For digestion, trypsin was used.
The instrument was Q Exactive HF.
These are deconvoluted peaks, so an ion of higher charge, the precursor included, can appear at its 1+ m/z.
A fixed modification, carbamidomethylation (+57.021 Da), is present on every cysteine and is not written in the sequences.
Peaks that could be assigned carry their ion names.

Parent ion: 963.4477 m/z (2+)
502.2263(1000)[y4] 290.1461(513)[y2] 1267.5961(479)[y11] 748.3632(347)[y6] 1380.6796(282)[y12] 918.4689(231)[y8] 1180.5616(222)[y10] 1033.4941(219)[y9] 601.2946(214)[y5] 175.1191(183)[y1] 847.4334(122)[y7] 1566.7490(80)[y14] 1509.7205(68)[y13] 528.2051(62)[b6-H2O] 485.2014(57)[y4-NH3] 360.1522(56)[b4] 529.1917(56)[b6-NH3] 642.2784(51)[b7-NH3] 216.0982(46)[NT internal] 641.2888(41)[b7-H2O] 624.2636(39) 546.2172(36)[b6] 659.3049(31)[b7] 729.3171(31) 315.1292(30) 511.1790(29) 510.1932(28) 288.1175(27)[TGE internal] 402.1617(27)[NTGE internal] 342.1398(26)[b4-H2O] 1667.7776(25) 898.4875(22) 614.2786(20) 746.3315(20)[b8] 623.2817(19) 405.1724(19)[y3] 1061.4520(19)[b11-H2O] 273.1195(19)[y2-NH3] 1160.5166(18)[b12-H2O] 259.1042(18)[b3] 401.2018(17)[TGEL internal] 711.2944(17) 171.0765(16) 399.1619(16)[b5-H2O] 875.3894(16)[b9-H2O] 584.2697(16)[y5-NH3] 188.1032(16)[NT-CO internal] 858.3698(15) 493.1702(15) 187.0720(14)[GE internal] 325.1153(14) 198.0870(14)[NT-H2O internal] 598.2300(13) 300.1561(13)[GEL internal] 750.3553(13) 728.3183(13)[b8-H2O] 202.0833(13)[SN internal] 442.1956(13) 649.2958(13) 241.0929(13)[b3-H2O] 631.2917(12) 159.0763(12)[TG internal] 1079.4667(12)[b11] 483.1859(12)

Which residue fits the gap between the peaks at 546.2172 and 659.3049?
The difference is 113.0877, which corresponds to leucine or isoleucine (L/I), residue mass 113.0841.

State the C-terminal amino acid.
Arginine [R].

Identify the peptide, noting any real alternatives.
1. GSNTGELSFDAVFVPDDR, very strong